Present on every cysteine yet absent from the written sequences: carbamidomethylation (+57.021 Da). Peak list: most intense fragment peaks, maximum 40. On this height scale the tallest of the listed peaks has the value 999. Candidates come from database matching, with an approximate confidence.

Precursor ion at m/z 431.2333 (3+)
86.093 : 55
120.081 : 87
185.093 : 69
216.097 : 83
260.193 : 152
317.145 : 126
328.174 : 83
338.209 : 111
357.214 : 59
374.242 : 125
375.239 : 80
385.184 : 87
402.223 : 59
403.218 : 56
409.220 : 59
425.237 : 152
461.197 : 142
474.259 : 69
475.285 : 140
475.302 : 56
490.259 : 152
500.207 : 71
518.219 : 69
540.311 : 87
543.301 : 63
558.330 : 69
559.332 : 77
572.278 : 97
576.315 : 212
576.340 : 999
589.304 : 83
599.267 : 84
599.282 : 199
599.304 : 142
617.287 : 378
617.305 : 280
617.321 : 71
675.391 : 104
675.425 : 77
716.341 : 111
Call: GPFTDVVTTNLK - secure
PTMs: none | Molecular formula: C58H94N14O19 | Monoisotopic mass: 1290.6820 Da | Error: -3.0 ppm | Bond coverage: 6 of 11 | Neutral mass: 1290.678 Da | Residues the ladder does not order: G1-D5, L11-K12
Annotated peaks:
mz,ion
86.093,imm. L/I
120.081,imm. F
216.097,internal-TN
260.193,y2
317.145,internal-TTN
338.209,y6(2+)
357.214,y3-17
374.242,y3
385.184,b4-18
425.237,prec-18(3+)
461.197,internal-PFTD
475.285,y4
500.207,b5-18
518.219,b5
558.330,y5-18
576.340,y5
599.282,b6-18
617.287,b6
675.391,y6

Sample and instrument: Material from Homo sapiens was analysed. Sample details: strain: induced pluripotent stem cell line 606A1, passage 46; material: cell lysate. For digestion, trypsin was used. The measurements were made on TripleTOF 5600.